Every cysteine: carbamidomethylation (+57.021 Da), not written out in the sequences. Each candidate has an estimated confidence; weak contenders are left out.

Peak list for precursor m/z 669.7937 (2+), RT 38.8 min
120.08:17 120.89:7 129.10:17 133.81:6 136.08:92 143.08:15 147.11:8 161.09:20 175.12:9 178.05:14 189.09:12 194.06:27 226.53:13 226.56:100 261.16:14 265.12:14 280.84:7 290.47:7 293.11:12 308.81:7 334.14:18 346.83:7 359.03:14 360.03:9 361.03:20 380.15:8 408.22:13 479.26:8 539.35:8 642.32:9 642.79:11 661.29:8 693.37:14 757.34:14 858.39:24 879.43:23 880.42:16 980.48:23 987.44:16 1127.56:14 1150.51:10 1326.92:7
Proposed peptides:
1) STYETDYAFNK, near certain
PTMs: none
Theoretical neutral mass: 1337.5776 Da
Bonds covered: 9 of 10
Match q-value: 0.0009
Protein match: Tail specific protease domain-containing protein (FOMPIDRAFT_1160890, S8FUV1)
Neutral mass: 1337.573 Da
Stretches of unproven order: S1-T2
Ion assignments: 136.08 is imm(Y) | 858.39 is y7+ | 161.09 is a2+ | 334.14 is b3-H2O+ | 129.10 is y1-H2O+ | 120.08 is imm(F) | 987.44 is y8+ | 261.16 is y2+ | 757.34 is y6+ | 408.22 is y3+ | 189.09 is b2+ | 1150.51 is y9+ | 642.32 is y5+ | 147.11 is y1+ | 380.15 is int TDY | 479.26 is y4+

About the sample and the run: The sample is from Fomitopsis pinicola. Digestion enzyme: trypsin. Note that the instrument was Orbitrap Exploris 480.